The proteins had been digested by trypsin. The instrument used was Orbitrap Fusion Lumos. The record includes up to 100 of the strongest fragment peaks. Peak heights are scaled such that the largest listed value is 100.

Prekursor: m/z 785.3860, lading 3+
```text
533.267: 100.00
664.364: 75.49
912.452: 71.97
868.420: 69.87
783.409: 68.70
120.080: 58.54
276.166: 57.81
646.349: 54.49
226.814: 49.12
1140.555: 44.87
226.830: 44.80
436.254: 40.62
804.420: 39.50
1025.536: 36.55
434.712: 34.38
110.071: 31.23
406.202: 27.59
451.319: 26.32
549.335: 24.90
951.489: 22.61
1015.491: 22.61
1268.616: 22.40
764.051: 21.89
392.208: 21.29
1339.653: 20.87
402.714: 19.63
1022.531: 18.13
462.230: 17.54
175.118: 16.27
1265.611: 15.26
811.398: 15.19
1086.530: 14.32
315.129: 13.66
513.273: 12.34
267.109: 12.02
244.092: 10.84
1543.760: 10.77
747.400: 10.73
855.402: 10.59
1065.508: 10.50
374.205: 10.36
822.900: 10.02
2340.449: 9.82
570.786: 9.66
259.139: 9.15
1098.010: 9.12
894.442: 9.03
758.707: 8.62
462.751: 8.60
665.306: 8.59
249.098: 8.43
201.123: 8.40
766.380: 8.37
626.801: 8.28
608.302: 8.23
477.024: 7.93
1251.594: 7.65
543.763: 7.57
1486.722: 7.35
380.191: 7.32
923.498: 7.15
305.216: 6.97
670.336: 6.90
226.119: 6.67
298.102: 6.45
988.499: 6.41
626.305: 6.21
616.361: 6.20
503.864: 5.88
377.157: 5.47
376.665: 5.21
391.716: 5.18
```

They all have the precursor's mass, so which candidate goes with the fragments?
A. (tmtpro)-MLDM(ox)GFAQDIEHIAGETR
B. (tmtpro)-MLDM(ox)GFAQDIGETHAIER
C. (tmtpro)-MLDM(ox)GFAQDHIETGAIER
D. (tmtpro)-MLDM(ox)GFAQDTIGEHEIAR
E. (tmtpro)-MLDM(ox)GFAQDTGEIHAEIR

(tmtpro)-MLDM(ox)GFAQDIEHIAGETR, candidate A.

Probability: 0.99
Marked peaks: y1 = 175.118, y2 = 276.166, y4 = 462.230, y5 = 533.267, y6 = 646.349, y7 = 783.409, y7^2+ = 392.208, y8 = 912.452, y9 = 1025.536, y9^2+ = 513.273, y10 = 1140.555, y10^2+ = 570.786, y11 = 1268.616, y12 = 1339.653, y12^2+ = 670.336, y13 = 1486.722, y14 = 1543.760, b1 = 436.254, b2 = 549.335, b3 = 664.364, b4 = 811.398, b5 = 868.420, b6 = 1015.491, b7 = 1086.530, y2-17 = 259.139, y7-17 = 766.380, y8-18 = 894.442, y11-17 = 1251.594, y11-17^2+ = 626.305, b4-64 = 747.400, b5-64 = 804.420, b6-64 = 951.489, b7-64 = 1022.531, b9-64 = 1265.611, p-64^3+ = 764.051, internal QD = 244.092, internal EH-18 = 249.098, internal EH = 267.109, internal AQD = 315.129, internal IEH = 380.191, imm(H) = 110.071, imm(F) = 120.080, whole tag = 305.216, y11-17^2+ 13C = 626.801